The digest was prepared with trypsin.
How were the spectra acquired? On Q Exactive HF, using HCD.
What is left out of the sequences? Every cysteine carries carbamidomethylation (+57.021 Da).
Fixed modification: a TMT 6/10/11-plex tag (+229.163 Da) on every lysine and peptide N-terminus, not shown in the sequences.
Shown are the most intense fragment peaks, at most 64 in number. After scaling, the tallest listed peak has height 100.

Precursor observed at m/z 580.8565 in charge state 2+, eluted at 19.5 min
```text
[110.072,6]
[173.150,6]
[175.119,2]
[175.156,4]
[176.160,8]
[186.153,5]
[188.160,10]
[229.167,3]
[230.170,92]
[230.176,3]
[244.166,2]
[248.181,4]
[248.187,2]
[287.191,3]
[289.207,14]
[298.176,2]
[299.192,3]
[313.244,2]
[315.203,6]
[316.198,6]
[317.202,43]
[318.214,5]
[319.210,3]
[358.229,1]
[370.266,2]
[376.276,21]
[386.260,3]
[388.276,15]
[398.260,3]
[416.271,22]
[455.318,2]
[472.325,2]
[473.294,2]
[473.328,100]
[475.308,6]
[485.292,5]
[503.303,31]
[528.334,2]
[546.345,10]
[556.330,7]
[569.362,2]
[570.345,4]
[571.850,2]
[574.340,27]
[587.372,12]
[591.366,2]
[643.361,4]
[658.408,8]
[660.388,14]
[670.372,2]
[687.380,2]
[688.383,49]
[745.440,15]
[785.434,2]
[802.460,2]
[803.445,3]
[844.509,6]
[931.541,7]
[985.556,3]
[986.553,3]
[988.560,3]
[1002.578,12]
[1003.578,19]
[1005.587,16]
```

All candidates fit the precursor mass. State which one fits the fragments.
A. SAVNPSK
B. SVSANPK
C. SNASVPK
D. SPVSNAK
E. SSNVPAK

B, namely SVSANPK. Matched b and y ions per candidate: 4 for A, 12 for B, 6 for C, 4 for D and 4 for E.

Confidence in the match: 99%
Labelled peaks: 473.328: y2 | 230.170: whole tag | 688.383: b5 | 317.202: b1 | 503.303: b3 | 574.340: b4 | 416.271: b2 | 376.276: y1 | 388.276: a2 | 745.440: y5 | 660.388: a5 | 289.207: a1 | 587.372: y3 | 546.345: a4 | 658.408: y4 | 556.330: b4-H2O | 844.509: y6 | 475.308: a3 | 485.292: b3-H2O | 570.345: y3-NH3 | 398.260: b2-H2O | 670.372: b5-H2O | 785.434: b6 | 571.850: precursor-H2O(2+) | 569.362: y3-H2O | 455.318: y2-H2O